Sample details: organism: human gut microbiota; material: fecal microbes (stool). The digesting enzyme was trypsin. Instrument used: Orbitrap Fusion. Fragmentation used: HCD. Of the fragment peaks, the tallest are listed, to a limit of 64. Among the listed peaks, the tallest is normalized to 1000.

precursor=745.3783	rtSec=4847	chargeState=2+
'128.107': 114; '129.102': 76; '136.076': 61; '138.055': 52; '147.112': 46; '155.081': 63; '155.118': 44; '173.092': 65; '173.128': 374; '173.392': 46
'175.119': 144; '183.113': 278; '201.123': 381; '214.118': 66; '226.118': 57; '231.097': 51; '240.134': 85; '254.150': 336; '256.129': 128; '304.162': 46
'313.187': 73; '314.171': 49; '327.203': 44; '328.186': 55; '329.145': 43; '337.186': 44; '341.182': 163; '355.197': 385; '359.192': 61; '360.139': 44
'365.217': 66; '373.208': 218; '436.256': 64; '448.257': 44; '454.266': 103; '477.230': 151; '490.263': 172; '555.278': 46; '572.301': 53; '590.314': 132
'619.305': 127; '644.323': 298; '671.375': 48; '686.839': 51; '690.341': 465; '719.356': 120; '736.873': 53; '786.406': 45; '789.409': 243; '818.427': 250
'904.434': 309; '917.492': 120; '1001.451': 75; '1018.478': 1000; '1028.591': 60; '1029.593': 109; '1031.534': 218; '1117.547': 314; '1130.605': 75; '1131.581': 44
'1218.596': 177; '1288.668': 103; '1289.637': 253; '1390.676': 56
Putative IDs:
#1 VTATVNDVAESVER (99%)
Modified residues: none | Theoretical neutral mass: 1488.7420 Da | Intensity explained: 63% | Bond coverage: 12 of 13 | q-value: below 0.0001
Fragment matches:
| m/z | ion |
|---|---|
| 175.119 | y1 |
| 304.162 | y2 |
| 490.263 | y4 |
| 619.305 | y5 |
| 690.341 | y6 |
| 789.409 | y7 |
| 904.434 | y8 |
| 1018.478 | y9 |
| 1117.547 | y10 |
| 1218.596 | y11 |
| 1289.637 | y12 |
| 1390.676 | y13 |
| 201.123 | b2 |
| 373.208 | b4 |
| 1001.451 | y9-NH3 |
| 686.839 | y13-H2O²⁺ |
| 183.113 | b2-H2O |
| 254.150 | b3-H2O |
| 355.197 | b4-H2O |
| 454.266 | b5-H2O |
| 173.128 | a2 |
| 155.081 | internal TA-H2O |
| 173.092 | internal TA |
| 214.118 | internal VN |
| 329.145 | internal VND |